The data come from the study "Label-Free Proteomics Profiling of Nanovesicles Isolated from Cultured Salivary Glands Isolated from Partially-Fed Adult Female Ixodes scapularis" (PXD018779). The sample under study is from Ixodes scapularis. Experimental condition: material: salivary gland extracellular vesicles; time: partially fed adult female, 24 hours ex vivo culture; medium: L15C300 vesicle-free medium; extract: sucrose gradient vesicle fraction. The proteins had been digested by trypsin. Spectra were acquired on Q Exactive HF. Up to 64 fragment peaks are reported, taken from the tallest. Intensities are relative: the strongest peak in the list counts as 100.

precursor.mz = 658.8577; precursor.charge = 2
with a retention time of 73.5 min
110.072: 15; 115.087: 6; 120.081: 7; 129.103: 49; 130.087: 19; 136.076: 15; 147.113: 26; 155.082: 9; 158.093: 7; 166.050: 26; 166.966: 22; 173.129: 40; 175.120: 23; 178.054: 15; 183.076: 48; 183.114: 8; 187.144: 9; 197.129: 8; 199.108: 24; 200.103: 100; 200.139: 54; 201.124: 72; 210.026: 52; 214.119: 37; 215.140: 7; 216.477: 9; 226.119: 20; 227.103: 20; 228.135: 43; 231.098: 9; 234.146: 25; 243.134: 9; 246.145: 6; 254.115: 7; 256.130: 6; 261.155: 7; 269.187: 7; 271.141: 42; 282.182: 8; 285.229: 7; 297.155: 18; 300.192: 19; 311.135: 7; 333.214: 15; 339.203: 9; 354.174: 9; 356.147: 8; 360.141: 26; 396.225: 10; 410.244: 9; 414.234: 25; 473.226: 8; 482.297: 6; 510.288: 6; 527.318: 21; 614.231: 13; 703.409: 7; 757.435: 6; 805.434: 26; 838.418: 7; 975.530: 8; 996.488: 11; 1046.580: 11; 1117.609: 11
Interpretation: AQAAGITEELVSK (high, 99%)
PTMs: none
Formula: C56H97N15O21
Error: +1.9 ppm
Matched intensity: 37%
Bond coverage: 7 of 12
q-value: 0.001
Neutral mass: 1315.701 Da
Peptide ends: one end was not made by the enzyme
Ion assignments: 147.113 -> y1; 234.146 -> y2; 333.214 -> y3; 805.434 -> y7; 975.530 -> y9; 1046.580 -> y10; 1117.609 -> y11; 200.103 -> b2; 271.141 -> b3; 129.103 -> y1-H2O; 130.087 -> y1-NH3; 183.076 -> b2-NH3; 254.115 -> b3-NH3; 282.182 -> internal LVS-H2O; 300.192 -> internal LVS; 360.141 -> internal TEE; 473.226 -> internal ITEE